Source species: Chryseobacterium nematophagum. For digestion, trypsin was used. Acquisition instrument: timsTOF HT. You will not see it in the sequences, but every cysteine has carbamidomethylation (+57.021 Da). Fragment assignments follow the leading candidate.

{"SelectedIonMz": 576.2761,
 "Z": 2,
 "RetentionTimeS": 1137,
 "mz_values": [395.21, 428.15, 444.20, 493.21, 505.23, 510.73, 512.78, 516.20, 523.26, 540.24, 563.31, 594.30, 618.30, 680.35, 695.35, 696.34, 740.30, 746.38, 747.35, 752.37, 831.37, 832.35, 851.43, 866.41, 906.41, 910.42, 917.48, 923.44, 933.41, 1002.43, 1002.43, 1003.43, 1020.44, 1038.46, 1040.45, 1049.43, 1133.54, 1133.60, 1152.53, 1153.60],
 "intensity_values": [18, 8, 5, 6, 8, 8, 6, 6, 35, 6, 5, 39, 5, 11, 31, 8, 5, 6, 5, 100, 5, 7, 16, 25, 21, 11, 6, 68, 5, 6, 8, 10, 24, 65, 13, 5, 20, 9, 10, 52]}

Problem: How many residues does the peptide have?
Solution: Number of residues: 11.

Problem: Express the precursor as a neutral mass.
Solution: Subtract 1.00728 from the m/z and multiply the result by 2: 1150.538 Da.

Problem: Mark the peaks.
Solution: 395.21 y3 | 523.26 y4 | 594.30 y5 | 695.35 y6 | 752.37 y7 | 866.41 y8 | 923.44 y9 | 1038.46 y10 | 906.41 y9-NH3 | 510.73 y10-H2O++ | 540.24 b6-H2O

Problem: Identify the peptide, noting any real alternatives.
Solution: IDGNGTAQYGR, 0.99

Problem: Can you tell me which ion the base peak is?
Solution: The identity of the m/z 752.37 peak is y7: the last 7 residues (GTAQYGR), charge 1+.